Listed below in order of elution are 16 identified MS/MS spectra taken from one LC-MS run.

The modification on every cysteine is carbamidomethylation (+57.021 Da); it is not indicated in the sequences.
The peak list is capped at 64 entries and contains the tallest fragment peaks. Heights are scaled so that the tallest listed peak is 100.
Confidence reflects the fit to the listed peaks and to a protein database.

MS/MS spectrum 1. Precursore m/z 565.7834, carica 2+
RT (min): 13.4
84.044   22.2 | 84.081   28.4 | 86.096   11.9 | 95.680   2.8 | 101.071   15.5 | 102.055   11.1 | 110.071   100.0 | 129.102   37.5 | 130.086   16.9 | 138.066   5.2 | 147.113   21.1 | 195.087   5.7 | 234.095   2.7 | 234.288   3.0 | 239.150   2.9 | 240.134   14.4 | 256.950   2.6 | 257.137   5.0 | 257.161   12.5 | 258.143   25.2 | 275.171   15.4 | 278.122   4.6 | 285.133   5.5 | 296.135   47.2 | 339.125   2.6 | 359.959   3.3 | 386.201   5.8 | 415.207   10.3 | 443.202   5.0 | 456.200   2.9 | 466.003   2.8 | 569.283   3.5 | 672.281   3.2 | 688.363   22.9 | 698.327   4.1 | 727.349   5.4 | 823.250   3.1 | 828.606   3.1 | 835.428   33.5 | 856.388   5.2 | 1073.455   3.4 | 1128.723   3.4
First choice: TGHFGNLEQK (confidence 99%)
Precursor mass error: +0.6 ppm
Share of listed intensity explained: 88%
Precursor neutral mass: 1129.552 Da
Order taken from the database: T1-H3, G5-L7
Fragment assignments: 110.07 [imm. H], 296.14 [b(3)], 129.10 [y(1)-18], 835.43 [y(7)], 84.08 [imm. K-17], 258.14 [y(2)-17], 688.36 [y(6)], 84.04 [imm. E-18], 147.11 [y(1)], 130.09 [y(1)-17], 101.07 [imm. Q], 275.17 [y(2)], 257.16 [y(2)-18], 86.10 [imm. L/I], 102.06 [imm. E], 415.21 [a(4)], 386.20 [y(3)-18], 195.09 [int GH], 285.13 [int HF], 727.35 [b(7)], 856.39 [b(8)], 257.14 [int HF-28], 443.20 [b(4)], 278.12 [b(3)-18], 456.20 [int HFGN]

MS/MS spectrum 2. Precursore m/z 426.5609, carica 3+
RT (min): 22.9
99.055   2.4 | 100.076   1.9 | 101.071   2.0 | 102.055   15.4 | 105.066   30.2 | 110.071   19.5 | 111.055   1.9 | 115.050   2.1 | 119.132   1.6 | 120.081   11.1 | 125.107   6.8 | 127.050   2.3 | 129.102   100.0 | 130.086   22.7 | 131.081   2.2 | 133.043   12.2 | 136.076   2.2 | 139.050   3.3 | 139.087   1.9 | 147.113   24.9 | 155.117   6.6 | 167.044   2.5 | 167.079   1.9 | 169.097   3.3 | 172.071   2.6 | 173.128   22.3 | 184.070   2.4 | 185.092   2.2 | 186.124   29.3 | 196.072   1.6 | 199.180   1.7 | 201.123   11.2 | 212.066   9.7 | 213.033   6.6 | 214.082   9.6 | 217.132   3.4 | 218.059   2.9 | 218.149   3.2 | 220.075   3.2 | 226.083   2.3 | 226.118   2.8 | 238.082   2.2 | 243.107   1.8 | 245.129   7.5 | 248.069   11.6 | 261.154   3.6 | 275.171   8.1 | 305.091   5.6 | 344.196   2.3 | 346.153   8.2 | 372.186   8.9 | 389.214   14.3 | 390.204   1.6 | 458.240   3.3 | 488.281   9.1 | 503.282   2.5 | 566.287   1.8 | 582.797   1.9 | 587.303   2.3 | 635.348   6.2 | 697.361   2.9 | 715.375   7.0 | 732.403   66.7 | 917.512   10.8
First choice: LSCGKPFVNGAK (confidence 99%)
Precursor mass error: +0.8 ppm
Share of listed intensity explained: 62%
Precursor neutral mass: 1276.661 Da
Order taken from the database: G4-K5
Fragment assignments: 129.10 [y(1)-18], 732.40 [y(7)], 147.11 [y(1)], 130.09 [y(1)-17], 173.13 [a(2)], 389.21 [y(4)], 133.04 [imm. C(cam)], 201.12 [b(2)], 120.08 [imm. F], 917.51 [y(9)], 488.28 [y(5)], 372.19 [y(4)-17], 346.15 [int CGK], 275.17 [y(3)], 715.38 [y(7)-17], 635.35 [y(6)], 305.09 [int SCG], 458.24 [int PFVN], 218.15 [y(2)], 344.20 [int PFV], 582.80 [y(11)(2+)], 566.29 [b(11)(2+)], 243.11 [int NGA]

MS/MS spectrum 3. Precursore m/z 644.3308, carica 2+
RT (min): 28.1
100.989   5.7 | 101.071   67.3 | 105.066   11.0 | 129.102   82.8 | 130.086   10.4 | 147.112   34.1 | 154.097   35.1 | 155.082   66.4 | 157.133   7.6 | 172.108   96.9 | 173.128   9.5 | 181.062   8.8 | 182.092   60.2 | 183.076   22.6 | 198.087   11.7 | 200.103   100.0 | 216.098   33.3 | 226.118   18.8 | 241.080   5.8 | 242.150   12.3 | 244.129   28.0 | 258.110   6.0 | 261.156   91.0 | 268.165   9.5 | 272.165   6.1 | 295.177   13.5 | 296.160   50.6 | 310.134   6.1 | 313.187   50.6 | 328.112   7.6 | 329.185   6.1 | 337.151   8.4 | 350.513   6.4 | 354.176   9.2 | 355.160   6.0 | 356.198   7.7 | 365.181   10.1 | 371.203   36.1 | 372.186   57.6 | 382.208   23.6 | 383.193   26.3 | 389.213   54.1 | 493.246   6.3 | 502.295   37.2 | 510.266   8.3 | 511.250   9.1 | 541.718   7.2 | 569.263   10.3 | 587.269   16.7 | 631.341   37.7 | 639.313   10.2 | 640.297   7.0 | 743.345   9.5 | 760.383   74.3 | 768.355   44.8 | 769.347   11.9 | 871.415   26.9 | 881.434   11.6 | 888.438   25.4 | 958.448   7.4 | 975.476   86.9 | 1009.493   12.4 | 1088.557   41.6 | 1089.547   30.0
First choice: QALSQEEIQNK (confidence 99%)
Precursor mass error: +0.3 ppm
Share of listed intensity explained: 80%
Precursor neutral mass: 1286.647 Da
Order taken from the database: Q1-A2
Fragment assignments: 200.10 [b(2)], 172.11 [a(2)], 261.16 [y(2)], 975.48 [y(8)], 129.10 [y(1)-18], 760.38 [y(6)], 101.07 [a(1)], 182.09 [b(2)-18], 372.19 [y(3)-17], 389.21 [y(3)], 296.16 [b(3)-17], 313.19 [b(3)], 768.36 [b(7)-18], 1088.56 [y(9)], 631.34 [y(5)], 502.30 [y(4)], 371.20 [y(3)-18], 147.11 [y(1)], 216.10 [int SQ], 244.13 [y(2)-17], 871.42 [y(7)-17], 383.19 [b(4)-17], 888.44 [y(7)], 382.21 [b(4)-18], 183.08 [b(2)-17], 295.18 [b(3)-18], 1009.49 [b(9)-18], 242.15 [int IQ], 198.09 [int SQ-18], 881.43 [b(8)-18], 130.09 [y(1)-17], 639.31 [b(6)-18], 511.25 [b(5)-17], 510.27 [b(5)-18], 958.45 [y(8)-17], 640.30 [b(6)-17], 258.11 [int QE]

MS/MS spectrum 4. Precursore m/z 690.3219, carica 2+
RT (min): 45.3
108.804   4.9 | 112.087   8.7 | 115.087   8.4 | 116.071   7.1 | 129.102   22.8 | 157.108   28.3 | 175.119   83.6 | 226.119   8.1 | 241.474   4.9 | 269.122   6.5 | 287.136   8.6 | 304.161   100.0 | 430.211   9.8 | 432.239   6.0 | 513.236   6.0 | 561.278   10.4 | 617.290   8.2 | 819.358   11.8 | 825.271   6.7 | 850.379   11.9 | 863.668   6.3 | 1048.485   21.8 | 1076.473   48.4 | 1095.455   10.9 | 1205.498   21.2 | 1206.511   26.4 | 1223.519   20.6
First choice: RQFEAMSPEER (confidence 99%)
Precursor mass error: -0.5 ppm
Share of listed intensity explained: 77%
Precursor neutral mass: 1378.629 Da
Order taken from the database: Q2-F3, A5-M6, P8-E9
Fragment assignments: 304.16 [y(2)], 175.12 [y(1)], 1076.47 [b(9)], 157.11 [y(1)-18], 1206.51 [y(10)-17], 1048.49 [a(9)], 1223.52 [y(10)], 850.38 [b(7)], 819.36 [y(7)], 561.28 [b(4)], 112.09 [imm. R-17], 287.14 [y(2)-17], 617.29 [y(5)], 513.24 [y(4)-17], 432.24 [b(3)]

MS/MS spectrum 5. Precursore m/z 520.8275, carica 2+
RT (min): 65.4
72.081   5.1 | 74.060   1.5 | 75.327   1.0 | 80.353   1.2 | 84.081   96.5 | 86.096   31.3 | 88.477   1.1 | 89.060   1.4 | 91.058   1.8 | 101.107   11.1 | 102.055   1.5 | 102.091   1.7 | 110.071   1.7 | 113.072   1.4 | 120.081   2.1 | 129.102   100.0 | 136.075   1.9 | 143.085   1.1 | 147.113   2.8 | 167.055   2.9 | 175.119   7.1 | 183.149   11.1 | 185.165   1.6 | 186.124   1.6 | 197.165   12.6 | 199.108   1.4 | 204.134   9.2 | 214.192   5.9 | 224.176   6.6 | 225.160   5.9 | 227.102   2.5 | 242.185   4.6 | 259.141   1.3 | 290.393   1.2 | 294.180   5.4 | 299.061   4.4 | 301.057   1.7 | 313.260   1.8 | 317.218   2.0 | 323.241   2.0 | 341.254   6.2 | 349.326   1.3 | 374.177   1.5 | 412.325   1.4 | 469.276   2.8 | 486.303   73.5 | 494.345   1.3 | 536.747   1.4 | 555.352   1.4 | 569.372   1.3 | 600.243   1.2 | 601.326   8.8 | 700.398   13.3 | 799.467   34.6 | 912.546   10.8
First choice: KIVVDPITR (confidence 99%)
Precursor mass error: +1.4 ppm
Share of listed intensity explained: 64%
Precursor neutral mass: 1039.640 Da
Order taken from the database: P6-T8
Fragment assignments: 84.08 [imm. K-17], 486.30 [y(4)], 799.47 [y(7)], 86.10 [imm. L/I], 700.40 [y(6)], 101.11 [a(1)], 912.55 [y(8)], 601.33 [y(5)], 175.12 [y(1)], 224.18 [b(2)-18], 341.25 [b(3)], 225.16 [b(2)-17], 214.19 [a(2)], 72.08 [imm. V], 242.19 [b(2)], 469.28 [y(4)-17], 323.24 [b(3)-18], 313.26 [a(3)], 74.06 [imm. T], 555.35 [b(5)], 259.14 [y(2)-17]

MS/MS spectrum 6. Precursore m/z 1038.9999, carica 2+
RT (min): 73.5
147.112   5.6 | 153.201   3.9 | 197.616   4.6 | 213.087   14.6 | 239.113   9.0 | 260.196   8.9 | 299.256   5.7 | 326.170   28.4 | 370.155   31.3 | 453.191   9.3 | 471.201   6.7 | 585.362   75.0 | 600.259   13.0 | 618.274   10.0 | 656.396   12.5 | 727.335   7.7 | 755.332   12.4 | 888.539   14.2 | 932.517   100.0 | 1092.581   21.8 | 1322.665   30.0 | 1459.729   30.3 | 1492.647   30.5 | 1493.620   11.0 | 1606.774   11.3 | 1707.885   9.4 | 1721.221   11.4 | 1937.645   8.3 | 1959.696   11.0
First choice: TMHTFHTEGAGGGHAPDIIK (confidence 90%)
Precursor mass error: +0.3 ppm
Share of listed intensity explained: 67%
Precursor neutral mass: 2075.985 Da
Order taken from the database: T1-H3, T7-E8, G9-H14, P16-I18
Fragment assignments: 585.36 [y(5)], 370.16 [b(3)], 1492.65 [b(15)], 1459.73 [y(15)], 1322.67 [y(14)], 326.17 [int PDI], 1092.58 [y(12)], 213.09 [int PD], 600.26 [b(5)-18], 656.40 [y(6)], 755.33 [b(6)], 1606.77 [y(16)], 618.27 [b(5)], 453.19 [b(4)-18], 239.11 [int HT], 260.20 [y(2)], 727.34 [a(6)], 471.20 [b(4)], 147.11 [y(1)]

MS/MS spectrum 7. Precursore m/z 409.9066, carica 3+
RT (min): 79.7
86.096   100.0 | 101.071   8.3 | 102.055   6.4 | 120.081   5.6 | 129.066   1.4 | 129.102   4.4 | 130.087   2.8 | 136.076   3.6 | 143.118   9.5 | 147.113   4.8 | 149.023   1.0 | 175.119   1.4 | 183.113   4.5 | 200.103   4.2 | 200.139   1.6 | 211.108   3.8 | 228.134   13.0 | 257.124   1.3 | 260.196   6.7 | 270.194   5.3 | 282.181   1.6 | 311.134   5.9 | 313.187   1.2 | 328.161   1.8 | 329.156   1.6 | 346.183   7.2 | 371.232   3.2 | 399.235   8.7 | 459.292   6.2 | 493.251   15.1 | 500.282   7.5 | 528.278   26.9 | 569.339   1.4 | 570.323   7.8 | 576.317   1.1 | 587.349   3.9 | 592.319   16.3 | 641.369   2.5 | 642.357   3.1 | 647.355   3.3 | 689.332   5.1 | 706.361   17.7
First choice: RLEEIQAQLK (confidence 99%)
Precursor mass error: -0.3 ppm
Share of listed intensity explained: 63%
Precursor neutral mass: 1226.698 Da
Order taken from the database: R1-L2, A7-Q8
Fragment assignments: 86.10 [imm. L/I], 528.28 [b(4)], 399.24 [b(3)], 101.07 [imm. Q], 570.32 [y(5)-17], 500.28 [a(4)], 260.20 [y(2)], 102.06 [imm. E], 459.29 [y(4)], 270.19 [b(2)], 147.11 [y(1)], 129.10 [y(1)-18], 200.10 [int QA], 587.35 [y(5)], 371.23 [y(3)-17], 130.09 [y(1)-17], 641.37 [b(5)], 328.16 [int QAQ], 313.19 [int IQA]

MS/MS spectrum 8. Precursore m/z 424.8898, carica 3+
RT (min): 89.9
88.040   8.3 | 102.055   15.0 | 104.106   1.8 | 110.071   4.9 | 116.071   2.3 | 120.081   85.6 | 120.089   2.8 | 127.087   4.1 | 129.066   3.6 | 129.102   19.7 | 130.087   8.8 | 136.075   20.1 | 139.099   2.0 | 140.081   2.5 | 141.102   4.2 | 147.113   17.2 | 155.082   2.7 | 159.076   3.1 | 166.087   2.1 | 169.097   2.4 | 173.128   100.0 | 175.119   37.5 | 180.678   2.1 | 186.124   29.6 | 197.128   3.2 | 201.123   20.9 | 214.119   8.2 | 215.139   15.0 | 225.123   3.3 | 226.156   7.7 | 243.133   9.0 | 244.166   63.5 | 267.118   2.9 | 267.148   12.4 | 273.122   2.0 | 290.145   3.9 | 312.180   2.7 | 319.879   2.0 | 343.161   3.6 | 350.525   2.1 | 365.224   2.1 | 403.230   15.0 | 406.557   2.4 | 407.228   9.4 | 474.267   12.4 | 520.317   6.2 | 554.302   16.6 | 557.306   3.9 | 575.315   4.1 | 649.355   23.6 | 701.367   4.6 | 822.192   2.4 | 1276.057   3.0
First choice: NVEIGANTAIDR (confidence 99%)
Precursor mass error: +0.5 ppm
Share of listed intensity explained: 22%
Precursor neutral mass: 1271.648 Da
Order taken from the database: N1-V2, I4-N7
Fragment assignments: 175.12 [y(1)], 186.12 [a(2)], 102.06 [imm. E], 403.23 [y(3)], 474.27 [y(4)], 88.04 [imm. D], 214.12 [b(2)], 575.32 [y(5)], 557.31 [y(5)-18], 290.15 [y(2)], 343.16 [b(3)], 273.12 [y(2)-17]

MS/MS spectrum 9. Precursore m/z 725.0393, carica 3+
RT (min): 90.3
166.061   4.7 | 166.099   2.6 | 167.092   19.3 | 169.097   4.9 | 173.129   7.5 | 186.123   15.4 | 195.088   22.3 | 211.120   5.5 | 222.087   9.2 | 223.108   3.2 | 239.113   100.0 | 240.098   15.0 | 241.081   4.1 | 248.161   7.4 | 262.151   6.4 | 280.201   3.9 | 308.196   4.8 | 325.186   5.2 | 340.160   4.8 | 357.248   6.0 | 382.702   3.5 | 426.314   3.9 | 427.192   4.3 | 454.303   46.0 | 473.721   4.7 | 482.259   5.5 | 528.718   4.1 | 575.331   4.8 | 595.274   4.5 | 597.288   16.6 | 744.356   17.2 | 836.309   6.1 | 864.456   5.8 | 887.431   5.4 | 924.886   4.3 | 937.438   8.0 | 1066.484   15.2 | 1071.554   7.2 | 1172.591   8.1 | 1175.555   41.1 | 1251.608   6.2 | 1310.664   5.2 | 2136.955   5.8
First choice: THTSPVQIHTMQEQTPPIK (confidence 90%)
Precursor mass error: -1.7 ppm
Share of listed intensity explained: 42%
Precursor neutral mass: 2172.096 Da
Order taken from the database: T1-H2, P5-I8, M11-T15, P17-K19
Fragment assignments: 239.11 [b(2)], 454.30 [y(4)], 1172.59 [y(10)], 1071.55 [y(9)], 357.25 [y(3)], 864.46 [b(8)], 211.12 [a(2)], 325.19 [int PVQ], 575.33 [int PVQIH], 308.20 [int PPI], 340.16 [b(3)], 427.19 [b(4)]

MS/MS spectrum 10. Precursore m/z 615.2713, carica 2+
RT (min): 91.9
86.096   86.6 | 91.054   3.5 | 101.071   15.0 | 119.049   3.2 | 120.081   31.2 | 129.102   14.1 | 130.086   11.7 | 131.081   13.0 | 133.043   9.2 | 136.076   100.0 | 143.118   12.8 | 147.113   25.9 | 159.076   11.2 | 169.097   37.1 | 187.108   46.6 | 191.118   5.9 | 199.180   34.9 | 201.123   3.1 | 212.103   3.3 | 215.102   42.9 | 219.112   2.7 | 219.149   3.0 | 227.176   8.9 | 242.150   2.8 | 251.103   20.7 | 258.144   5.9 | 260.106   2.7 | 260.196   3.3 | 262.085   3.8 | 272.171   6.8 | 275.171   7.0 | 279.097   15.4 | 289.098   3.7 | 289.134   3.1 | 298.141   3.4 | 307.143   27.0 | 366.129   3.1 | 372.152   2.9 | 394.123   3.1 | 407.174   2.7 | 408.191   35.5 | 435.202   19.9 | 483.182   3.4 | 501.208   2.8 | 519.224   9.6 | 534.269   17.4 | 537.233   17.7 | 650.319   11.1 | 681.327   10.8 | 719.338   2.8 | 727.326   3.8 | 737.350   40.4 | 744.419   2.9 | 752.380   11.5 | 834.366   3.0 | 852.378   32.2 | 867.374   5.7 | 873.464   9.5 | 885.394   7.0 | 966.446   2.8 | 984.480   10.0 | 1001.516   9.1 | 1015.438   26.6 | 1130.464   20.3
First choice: VDYDSLETCK (confidence 99%)
Precursor mass error: -0.1 ppm
Share of listed intensity explained: 64%
Precursor neutral mass: 1228.528 Da
Order taken from the database: none
Fragment assignments: 136.08 [imm. Y], 86.10 [imm. L/I], 187.11 [a(2)], 215.10 [b(2)], 737.35 [y(6)], 408.19 [y(3)], 852.38 [y(7)], 307.14 [y(2)], 1015.44 [y(8)], 147.11 [y(1)], 251.10 [int DY-28], 1130.46 [y(9)], 537.23 [y(4)], 279.10 [int DY], 129.10 [y(1)-18], 130.09 [y(1)-17], 650.32 [y(5)], 519.22 [y(4)-18], 133.04 [imm. C(cam)], 262.09 [int TC], 289.13 [y(2)-18], 366.13 [int YDS], 394.12 [int DYD], 201.12 [int SL], 834.37 [y(7)-18], 719.34 [y(6)-18]

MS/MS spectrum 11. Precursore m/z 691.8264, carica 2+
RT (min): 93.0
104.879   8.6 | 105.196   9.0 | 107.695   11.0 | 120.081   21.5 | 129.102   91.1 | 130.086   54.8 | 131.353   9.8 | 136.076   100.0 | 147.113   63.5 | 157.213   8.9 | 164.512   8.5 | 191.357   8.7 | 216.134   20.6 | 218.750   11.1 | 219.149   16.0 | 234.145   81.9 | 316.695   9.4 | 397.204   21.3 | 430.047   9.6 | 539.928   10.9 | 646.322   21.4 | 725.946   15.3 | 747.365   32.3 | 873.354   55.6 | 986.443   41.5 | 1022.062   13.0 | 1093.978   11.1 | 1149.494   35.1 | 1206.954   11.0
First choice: DDDERLEIYSK (confidence 90%)
Precursor mass error: +1.5 ppm
Share of listed intensity explained: 70%
Precursor neutral mass: 1381.638 Da
Order taken from the database: D1-E7
Fragment assignments: 136.08 [imm. Y], 129.10 [y(1)-18], 234.15 [y(2)], 147.11 [y(1)], 873.35 [b(7)], 130.09 [y(1)-17], 986.44 [b(8)], 1149.49 [b(9)], 397.20 [y(3)], 216.13 [y(2)-18]

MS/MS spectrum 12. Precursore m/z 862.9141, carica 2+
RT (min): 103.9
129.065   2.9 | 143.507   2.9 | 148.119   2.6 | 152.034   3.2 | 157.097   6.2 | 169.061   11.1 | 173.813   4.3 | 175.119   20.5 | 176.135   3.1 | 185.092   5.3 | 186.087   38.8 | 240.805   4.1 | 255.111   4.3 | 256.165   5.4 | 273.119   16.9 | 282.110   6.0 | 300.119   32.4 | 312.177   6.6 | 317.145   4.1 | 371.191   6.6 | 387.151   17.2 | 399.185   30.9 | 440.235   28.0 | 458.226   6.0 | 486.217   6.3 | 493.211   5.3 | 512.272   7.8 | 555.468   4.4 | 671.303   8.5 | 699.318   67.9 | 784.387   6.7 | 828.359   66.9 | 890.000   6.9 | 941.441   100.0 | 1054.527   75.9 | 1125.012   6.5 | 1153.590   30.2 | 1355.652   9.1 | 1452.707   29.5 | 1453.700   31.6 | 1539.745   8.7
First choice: GQSPSDVILEGSDQHR (confidence 99%)
Precursor mass error: +0.6 ppm
Share of listed intensity explained: 90%
Precursor neutral mass: 1723.814 Da
Order taken from the database: G1-Q2, S5-D6, G11-D13
Fragment assignments: 941.44 [y(8)], 1054.53 [y(9)], 699.32 [y(6)], 828.36 [y(7)], 186.09 [b(2)], 300.12 [int PSD], 1453.70 [y(13) iso1], 399.19 [int PSDV], 1153.59 [y(10)], 1452.71 [y(13)], 440.24 [y(3)], 175.12 [y(1)], 387.15 [int SPSD], 273.12 [b(3)], 169.06 [b(2)-17], 1355.65 [y(12)], 1539.75 [y(14)], 671.30 [b(7)], 512.27 [int PSDVI], 784.39 [b(8)], 312.18 [y(2)], 157.10 [int SP-28], 282.11 [int PSD-18], 185.09 [int SP], 255.11 [b(3)-18]

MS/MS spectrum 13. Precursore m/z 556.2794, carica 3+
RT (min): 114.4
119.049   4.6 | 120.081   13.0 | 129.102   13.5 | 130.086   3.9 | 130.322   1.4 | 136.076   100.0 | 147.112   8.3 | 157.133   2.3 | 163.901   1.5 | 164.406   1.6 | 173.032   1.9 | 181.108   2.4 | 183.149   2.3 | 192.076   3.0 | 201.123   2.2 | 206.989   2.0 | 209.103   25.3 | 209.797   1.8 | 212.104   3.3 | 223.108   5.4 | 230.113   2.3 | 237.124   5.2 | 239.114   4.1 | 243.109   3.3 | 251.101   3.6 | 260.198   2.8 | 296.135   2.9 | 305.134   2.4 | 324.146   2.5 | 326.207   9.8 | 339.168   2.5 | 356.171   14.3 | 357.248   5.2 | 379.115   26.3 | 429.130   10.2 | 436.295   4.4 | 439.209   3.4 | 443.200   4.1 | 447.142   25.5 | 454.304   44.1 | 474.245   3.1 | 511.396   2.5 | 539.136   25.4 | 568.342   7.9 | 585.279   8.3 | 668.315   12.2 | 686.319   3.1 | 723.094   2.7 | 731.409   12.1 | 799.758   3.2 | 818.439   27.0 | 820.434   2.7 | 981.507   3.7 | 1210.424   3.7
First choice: AHFTQTYSYNPPIK (confidence 99%)
Precursor mass error: +0.8 ppm
Share of listed intensity explained: 66%
Precursor neutral mass: 1665.816 Da
Order taken from the database: A1-H2, T4-Q5
Fragment assignments: 136.08 [imm. Y], 454.30 [y(4)], 818.44 [y(7)], 209.10 [b(2)], 356.17 [b(3)], 129.10 [y(1)-18], 120.08 [imm. F], 668.32 [b(6)-18], 731.41 [y(6)], 147.11 [y(1)], 585.28 [b(5)], 568.34 [y(5)], 223.11 [int YS-28], 357.25 [y(3)], 436.30 [y(4)-18], 130.09 [y(1)-17], 981.51 [y(8)], 251.10 [int YS], 439.21 [b(4)-18], 212.10 [int NP], 686.32 [b(6)], 260.20 [y(2)], 181.11 [a(2)], 230.11 [int TQ]

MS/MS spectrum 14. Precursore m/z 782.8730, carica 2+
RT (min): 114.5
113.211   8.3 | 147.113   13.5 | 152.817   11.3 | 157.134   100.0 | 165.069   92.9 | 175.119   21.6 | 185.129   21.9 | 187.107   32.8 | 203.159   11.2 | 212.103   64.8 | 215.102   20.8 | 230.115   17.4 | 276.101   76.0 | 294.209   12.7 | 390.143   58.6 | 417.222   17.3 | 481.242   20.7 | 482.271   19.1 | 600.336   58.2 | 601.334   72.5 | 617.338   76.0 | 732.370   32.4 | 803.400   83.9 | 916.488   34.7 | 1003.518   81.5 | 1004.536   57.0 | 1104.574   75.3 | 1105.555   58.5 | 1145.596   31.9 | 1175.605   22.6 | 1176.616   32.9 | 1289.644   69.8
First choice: M[Oxidation]QNATSLADSLNQR (confidence 99%)
Precursor mass error: +0.2 ppm
Share of listed intensity explained: 62%
Precursor neutral mass: 1563.731 Da
Order taken from the database: M1-Q2, S10-L11, N12-Q13
Fragment assignments: 157.13 [int LA-28], 803.40 [y(7)], 1003.52 [y(9)], 276.10 [b(2)], 617.34 [y(5)], 1104.57 [y(10)], 1289.64 [y(12)], 212.10 [b(2)-64], 390.14 [b(3)], 916.49 [y(8)], 1176.62 [y(11) iso1], 732.37 [y(6)], 1175.61 [y(11)], 185.13 [int LA], 175.12 [y(1)], 417.22 [y(3)]

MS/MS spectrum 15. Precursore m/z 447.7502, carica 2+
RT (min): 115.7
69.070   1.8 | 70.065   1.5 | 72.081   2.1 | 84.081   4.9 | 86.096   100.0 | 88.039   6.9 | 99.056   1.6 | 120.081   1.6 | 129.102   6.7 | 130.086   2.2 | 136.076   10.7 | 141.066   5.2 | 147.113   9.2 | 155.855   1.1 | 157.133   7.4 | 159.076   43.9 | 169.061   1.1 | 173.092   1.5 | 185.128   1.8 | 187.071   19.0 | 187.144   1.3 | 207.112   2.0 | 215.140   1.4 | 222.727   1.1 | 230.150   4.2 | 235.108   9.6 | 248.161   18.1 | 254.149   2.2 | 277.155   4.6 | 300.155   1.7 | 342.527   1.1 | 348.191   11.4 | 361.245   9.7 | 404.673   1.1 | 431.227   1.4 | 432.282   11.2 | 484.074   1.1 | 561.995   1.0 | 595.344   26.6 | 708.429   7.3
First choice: DAIYALTK (confidence 99%)
Precursor mass error: +0.0 ppm
Share of listed intensity explained: 93%
Precursor neutral mass: 893.486 Da
Order taken from the database: D1-A2
Fragment assignments: 86.10 [imm. L/I], 159.08 [a(2)], 595.34 [y(5)], 187.07 [b(2)], 248.16 [y(2)], 348.19 [int AIY], 432.28 [y(4)], 136.08 [imm. Y], 361.25 [y(3)], 235.11 [int YA], 147.11 [y(1)], 157.13 [int AI-28], 708.43 [y(6)], 88.04 [a(1)], 129.10 [y(1)-18], 84.08 [imm. K-17], 277.16 [int IY], 230.15 [y(2)-18], 130.09 [y(1)-17], 207.11 [int YA-28], 185.13 [int AI], 300.16 [b(3)], 215.14 [int LT], 187.14 [int LT-28], 169.06 [b(2)-18]

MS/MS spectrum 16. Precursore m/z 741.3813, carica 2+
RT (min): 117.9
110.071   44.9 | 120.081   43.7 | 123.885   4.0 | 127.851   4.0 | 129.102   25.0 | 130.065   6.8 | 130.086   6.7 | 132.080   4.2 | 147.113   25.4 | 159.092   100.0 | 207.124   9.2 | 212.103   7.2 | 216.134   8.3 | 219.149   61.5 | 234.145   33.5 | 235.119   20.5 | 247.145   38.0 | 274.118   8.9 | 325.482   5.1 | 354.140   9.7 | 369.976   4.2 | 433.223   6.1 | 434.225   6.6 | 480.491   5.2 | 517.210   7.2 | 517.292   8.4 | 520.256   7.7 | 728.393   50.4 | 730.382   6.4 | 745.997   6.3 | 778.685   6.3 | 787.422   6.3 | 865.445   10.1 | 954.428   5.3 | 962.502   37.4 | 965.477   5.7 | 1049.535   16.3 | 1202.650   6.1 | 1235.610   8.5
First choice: VFWSPHPNPSVSK (confidence 99%)
Precursor mass error: +1.2 ppm
Share of listed intensity explained: 86%
Precursor neutral mass: 1480.748 Da
Order taken from the database: V1-F2, P7-N8, P9-V11
Fragment assignments: 159.09 [imm. W], 219.15 [a(2)], 728.39 [y(7)], 110.07 [imm. H], 120.08 [imm. F], 247.15 [b(2)], 962.50 [y(9)], 234.15 [y(2)], 147.11 [y(1)], 129.10 [y(1)-18], 235.12 [int PH], 1049.54 [y(10)], 865.45 [y(8)], 207.12 [int PH-28], 274.12 [int WS], 1235.61 [y(11)], 517.29 [y(5)], 216.13 [y(2)-18], 520.26 [b(4)], 212.10 [int PN], 130.09 [y(1)-17], 433.22 [b(3)], 965.48 [b(8)]

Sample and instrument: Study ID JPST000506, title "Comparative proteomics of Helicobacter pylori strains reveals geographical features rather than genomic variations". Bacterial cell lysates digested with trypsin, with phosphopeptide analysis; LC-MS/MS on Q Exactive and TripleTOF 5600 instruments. Experimental condition: organism: Helicobacter pylori. For digestion, trypsin was used.